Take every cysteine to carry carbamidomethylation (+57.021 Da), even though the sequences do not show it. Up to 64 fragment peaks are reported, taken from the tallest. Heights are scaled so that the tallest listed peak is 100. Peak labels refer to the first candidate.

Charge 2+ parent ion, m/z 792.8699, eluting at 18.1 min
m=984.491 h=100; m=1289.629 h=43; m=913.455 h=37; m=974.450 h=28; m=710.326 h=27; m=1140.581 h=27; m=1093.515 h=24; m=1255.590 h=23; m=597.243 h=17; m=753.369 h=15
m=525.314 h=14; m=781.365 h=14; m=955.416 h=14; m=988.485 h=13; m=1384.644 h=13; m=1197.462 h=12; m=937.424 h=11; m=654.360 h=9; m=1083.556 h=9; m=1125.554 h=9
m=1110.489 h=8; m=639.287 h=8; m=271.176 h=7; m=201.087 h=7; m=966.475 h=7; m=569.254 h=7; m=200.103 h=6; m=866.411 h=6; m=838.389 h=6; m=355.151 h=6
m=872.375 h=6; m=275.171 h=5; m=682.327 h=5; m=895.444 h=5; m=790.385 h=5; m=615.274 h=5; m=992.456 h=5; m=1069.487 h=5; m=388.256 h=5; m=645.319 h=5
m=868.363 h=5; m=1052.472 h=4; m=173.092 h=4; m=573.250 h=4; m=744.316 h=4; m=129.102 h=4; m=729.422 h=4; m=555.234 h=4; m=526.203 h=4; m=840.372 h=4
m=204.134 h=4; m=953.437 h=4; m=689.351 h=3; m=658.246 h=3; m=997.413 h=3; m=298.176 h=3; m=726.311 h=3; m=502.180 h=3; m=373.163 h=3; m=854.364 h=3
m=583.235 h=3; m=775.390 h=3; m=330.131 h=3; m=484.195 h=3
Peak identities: y2 204.13; y3 275.17; y4 388.26; y5 525.31; y6 654.36; y8 913.46; y9 984.49; y10 1083.56; y11 1140.58; y12 1255.59; y13 1384.64; b2 201.09; b3 330.13; b5 502.18; y1-H2O 129.10; y8-H2O 895.44; y9-H2O 966.48; b6-H2O 583.24; a2 173.09; internal CVEH 526.20
Peptide candidates:
#1 AEEDGVACVEHIAGK, 99%
Modifications: only the fixed ones | Molecular formula: C65H105N19O25S | Error: +0.2 ppm | Explained intensity: 43% | Backbone bonds with an ion: 11 of 14 | Order not shown by the fragments: A1-E2, C8-V9, G14-K15

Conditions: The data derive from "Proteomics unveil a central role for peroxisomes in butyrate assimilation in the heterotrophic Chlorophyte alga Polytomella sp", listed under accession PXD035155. Sample from Polytomella sp. SAG 198.80. Recorded for this sample: strain: SAG 198.80; material: cells; medium: HAP medium with acetate (1 gC/L); time: exponential growth phase. Digestion was done with trypsin. Data were collected on Q Exactive HF.